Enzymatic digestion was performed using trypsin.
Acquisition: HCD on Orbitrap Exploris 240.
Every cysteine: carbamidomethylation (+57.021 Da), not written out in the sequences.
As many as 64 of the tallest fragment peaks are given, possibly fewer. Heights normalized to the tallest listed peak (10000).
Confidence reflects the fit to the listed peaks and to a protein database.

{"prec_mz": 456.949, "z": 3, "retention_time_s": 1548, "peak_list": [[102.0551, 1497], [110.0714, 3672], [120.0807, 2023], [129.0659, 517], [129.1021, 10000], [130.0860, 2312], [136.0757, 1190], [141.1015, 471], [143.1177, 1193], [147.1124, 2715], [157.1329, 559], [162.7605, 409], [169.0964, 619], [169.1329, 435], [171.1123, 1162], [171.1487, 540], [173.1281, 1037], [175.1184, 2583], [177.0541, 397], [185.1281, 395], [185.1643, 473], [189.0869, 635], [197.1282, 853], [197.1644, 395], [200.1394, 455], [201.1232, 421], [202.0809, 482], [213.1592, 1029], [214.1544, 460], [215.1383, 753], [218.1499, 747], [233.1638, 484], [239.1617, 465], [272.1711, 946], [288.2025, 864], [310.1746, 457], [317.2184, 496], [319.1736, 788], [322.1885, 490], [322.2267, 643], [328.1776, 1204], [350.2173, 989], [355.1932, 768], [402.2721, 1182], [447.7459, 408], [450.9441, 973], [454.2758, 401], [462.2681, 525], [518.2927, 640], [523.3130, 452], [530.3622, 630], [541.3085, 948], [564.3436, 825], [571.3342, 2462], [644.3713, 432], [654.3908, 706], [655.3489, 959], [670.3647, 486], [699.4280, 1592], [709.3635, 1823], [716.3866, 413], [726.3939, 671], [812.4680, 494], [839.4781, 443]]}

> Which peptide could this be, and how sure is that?
QIVRNDIKLAAK (0.99)

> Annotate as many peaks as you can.
129.1021 [y1-18]; 130.0860 [y1-17]; 147.1124 [y1]; 200.1394 [y2-18]; 201.1232 [y2-17]; 214.1544 [a2]; 218.1499 [y2]; 322.2267 [y6^2]; 402.2721 [y4]; 450.9441 [parent-18^3]; 530.3622 [y5]; 564.3436 [y10^2]; 709.3635 [b6-17]; 726.3939 [b6]; 839.4781 [b7]

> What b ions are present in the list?
b6 and b7.

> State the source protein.
Serrate RNA effector molecule homolog (SRRT, Q9BXP5), residues 515 to 526.

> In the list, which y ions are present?
y1, y2, y4, y5, y6 and y10.

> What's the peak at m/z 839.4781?
m/z: 839.4781 | Ion: b7 | Description: the first 7 residues (QIVRNDI), charge 1+